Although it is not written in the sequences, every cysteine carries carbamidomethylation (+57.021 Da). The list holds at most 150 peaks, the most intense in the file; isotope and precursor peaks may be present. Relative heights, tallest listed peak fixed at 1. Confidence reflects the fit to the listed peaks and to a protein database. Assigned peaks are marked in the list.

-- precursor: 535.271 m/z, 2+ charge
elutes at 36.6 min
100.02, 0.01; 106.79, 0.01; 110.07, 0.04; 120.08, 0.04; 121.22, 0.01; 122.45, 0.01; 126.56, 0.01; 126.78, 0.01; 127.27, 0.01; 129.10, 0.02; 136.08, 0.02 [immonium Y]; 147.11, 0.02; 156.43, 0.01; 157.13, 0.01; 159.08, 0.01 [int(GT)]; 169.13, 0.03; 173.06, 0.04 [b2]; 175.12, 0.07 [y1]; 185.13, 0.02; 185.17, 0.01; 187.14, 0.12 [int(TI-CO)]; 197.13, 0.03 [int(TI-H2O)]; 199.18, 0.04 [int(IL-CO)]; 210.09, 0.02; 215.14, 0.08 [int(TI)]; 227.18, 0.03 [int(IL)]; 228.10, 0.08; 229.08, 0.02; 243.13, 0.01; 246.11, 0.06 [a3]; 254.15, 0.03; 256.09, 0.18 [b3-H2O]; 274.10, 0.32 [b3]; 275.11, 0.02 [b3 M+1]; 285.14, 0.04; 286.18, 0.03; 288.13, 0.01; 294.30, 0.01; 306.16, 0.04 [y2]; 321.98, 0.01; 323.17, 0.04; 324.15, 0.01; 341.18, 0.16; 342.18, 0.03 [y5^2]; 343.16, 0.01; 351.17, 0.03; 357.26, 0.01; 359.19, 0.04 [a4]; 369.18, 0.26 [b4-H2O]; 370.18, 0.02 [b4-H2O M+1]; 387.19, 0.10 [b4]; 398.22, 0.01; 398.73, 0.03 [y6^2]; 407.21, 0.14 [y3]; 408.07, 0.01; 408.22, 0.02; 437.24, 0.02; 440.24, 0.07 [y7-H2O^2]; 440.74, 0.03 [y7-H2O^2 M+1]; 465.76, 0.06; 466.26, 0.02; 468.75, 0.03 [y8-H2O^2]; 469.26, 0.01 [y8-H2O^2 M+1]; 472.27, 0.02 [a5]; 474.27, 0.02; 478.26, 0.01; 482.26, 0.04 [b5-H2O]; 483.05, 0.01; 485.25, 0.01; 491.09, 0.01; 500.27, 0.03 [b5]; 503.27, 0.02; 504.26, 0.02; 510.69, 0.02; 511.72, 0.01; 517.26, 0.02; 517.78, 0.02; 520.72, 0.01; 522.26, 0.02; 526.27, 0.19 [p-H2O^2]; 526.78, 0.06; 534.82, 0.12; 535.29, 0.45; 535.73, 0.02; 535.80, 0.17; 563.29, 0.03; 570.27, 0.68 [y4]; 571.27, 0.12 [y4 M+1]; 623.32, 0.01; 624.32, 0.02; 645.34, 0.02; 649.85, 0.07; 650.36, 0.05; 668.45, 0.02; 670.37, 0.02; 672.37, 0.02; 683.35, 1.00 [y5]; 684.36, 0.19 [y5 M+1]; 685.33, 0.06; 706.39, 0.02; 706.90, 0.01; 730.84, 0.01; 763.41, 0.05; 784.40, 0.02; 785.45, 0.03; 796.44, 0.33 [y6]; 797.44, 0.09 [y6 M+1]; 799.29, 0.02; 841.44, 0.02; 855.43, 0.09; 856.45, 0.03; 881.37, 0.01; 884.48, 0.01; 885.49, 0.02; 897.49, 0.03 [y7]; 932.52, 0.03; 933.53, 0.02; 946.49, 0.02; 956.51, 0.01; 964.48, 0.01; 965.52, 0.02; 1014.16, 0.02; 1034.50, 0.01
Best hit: DGTILYTMR [high]
Modifications: none
Bonds covered: 7 of 8

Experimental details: Sample conditions: run type: standard. Fragmented using HCD. These are synthetic peptides, not a digest.